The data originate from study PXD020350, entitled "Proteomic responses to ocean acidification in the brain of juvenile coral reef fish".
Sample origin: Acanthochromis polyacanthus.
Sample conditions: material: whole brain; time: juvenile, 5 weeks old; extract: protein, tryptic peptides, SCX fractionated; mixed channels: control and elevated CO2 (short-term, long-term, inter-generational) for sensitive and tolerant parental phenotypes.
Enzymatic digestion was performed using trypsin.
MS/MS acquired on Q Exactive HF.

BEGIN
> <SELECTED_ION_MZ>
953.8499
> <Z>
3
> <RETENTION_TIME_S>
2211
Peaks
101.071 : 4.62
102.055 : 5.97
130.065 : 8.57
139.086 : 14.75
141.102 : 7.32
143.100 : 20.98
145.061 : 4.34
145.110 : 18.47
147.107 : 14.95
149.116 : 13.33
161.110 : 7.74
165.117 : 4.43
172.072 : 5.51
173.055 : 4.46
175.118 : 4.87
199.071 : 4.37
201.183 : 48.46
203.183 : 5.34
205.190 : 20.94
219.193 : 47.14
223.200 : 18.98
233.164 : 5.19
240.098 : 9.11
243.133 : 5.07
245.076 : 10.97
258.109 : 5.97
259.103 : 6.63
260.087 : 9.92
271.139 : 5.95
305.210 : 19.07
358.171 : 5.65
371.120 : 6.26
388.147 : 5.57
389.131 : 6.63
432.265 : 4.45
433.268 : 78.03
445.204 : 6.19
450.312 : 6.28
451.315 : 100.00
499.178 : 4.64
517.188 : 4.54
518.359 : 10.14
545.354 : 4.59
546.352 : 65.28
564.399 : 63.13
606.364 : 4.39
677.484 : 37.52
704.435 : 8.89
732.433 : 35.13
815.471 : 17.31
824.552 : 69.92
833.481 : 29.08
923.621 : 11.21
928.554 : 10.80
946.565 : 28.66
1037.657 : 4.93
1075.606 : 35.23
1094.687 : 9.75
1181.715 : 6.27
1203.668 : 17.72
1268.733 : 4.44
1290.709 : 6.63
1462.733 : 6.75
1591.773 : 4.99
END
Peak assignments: 101.071 is immonium Q | 102.055 is immonium E | 145.061 is internal SG | 172.072 is internal GN | 173.055 is internal GD | 240.098 is internal EQ-H2O | 243.133 is internal LE | 245.076 is internal DE | 258.109 is internal EQ | 259.103 is internal SGN | 260.087 is internal SGD | 271.139 is internal GNV | 305.210 is cleaved tag | 358.171 is internal SGNV | 388.147 is internal QSGD | 389.131 is internal SGDE | 433.268 is b(1)+ | 451.315 is y(1)+ | 518.359 is a(2)+ | 546.352 is b(2)+ | 564.399 is y(2)+ | 677.484 is y(3)+ | 704.435 is a(3)+ | 732.433 is b(3)+ | 815.471 is b(4)-H2O+ | 824.552 is y(4)+ | 833.481 is b(4)+ | 923.621 is y(5)+ | 928.554 is b(5)-H2O+ | 946.565 is b(5)+ | 1037.657 is y(6)+ | 1075.606 is b(6)+ | 1094.687 is y(7)+ | 1181.715 is y(8)+ | 1203.668 is b(7)+ | 1268.733 is y(9)+ | 1290.709 is b(8)+ | 1462.733 is b(10)+ | 1591.773 is b(11)+
Ranked matches:
#1 (itraq8)-QIWTLEQSGDESSGNVFLLK(itraq8) (0.99)
PTMs: an iTRAQ 8-plex tag on the N-terminus and an iTRAQ 8-plex tag on K20
Chemical formula: C114[13C]14H203N31[15N]2O40
Precursor error: +0.1 ppm
Matched intensity: 72%
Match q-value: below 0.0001
Species: Acanthochromis polyacanthus
Observed mass: 2858.528 Da